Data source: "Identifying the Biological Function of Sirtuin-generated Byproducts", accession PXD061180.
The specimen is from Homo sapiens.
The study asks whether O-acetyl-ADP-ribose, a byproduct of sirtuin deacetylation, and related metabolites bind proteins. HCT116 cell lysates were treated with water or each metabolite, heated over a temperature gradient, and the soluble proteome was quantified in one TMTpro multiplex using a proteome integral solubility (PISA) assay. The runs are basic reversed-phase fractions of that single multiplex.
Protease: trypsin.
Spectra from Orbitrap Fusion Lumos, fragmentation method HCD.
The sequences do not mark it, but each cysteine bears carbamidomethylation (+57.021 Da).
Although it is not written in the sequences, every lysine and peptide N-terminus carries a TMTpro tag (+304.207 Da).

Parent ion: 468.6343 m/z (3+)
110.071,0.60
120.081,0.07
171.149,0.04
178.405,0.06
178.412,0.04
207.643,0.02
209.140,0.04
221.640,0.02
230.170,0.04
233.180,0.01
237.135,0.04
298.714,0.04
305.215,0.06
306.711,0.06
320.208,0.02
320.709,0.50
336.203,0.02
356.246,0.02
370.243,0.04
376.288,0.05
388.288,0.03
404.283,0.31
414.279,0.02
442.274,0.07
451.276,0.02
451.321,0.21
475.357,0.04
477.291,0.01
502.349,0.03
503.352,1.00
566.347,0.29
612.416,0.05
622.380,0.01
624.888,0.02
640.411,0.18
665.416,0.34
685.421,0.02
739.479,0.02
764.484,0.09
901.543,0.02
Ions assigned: 451.321 is y1 +K, 566.347 is y2 +D, 665.416 is y3 +V, 764.484 is y4 +V, 901.543 is y5 +H, 451.276 is y5 2+, 404.283 is b1 +V, 503.352 is b2 +V, 640.411 is b3 +H, 320.709 is b3 2+, 739.479 is b4 +V, 370.243 is b4 2+, 477.291 is b6 2+ +VD, 442.274 is y5-H2O 2+, 376.288 is a1, 475.357 is a2, 612.416 is a3, 209.140 is int VH-CO, 237.135 is int VH, 336.203 is int VHV, 110.071 is H immonium, 305.215 is tag ion
Top hit: VVHVVDK
Confidence: near certain, 99%
Formula: C52[13C]14H112N12[15N]4O16 | Precursor error: +1.2 ppm | Source protein: Kinesin-like protein KIF18A (KIF18A, Q8NI77) | Position in protein: 33-39 | Neutral mass: 1402.881 Da